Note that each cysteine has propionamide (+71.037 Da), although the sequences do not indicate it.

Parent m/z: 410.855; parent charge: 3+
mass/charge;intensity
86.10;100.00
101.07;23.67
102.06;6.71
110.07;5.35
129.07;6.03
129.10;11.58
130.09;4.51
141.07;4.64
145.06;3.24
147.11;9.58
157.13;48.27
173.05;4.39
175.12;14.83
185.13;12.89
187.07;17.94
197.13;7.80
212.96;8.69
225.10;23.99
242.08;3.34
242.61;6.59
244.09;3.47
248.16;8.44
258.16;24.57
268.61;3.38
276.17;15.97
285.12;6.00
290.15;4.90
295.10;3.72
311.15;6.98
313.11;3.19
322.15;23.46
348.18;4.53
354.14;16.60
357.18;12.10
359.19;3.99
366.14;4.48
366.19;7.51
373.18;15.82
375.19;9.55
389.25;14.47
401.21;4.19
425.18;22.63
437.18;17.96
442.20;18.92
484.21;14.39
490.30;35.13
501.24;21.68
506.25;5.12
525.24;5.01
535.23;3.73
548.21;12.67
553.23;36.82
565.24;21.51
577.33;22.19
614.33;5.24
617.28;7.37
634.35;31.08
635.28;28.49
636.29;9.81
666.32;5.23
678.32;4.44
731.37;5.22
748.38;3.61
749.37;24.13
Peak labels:
86.10: imm(L/I)
101.07: imm(Q)
102.06: imm(E)
110.07: imm(H)
175.12: y1
225.10: b2
258.16: y2-CH4SO
268.61: b5-NH3(2+)
322.15: y2
354.14: b3
373.18: y3-CH4SO
425.18: b4
437.18: y3
501.24: y4-CH4SO
548.21: y4-NH3
553.23: b5
565.24: y4
614.33: y5-CH4SO
666.32: b6
678.32: y5
Best match: SHEAQIQDM(ox)R
Confidence: 0.99
Competing matches: n/a
Modified residues: oxidation on M9 | Chemical formula: C48H79N17O19S | Theoretical neutral mass: 1229.5459 Da | Share of listed intensity explained: 46% | Cleavages seen: 8 of 9
Probable co-eluting peptide: ADGSTITR (2+), giving b2 187.07, b3 244.09, y2 276.17, y3 389.25, y4 490.30, y5 577.33, y6 634.35, y7 749.37

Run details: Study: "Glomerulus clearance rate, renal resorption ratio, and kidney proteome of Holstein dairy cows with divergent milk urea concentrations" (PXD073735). Sample species: Bos taurus. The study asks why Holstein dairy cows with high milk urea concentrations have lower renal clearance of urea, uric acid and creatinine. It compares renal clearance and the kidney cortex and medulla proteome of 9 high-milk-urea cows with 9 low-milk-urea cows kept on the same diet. Experimental condition: strain: German Holstein; material: kidney cortex and medulla; medium: total mixed ration, 15% crude protein. Digestion protease: trypsin. Instrument = Q Exactive HF.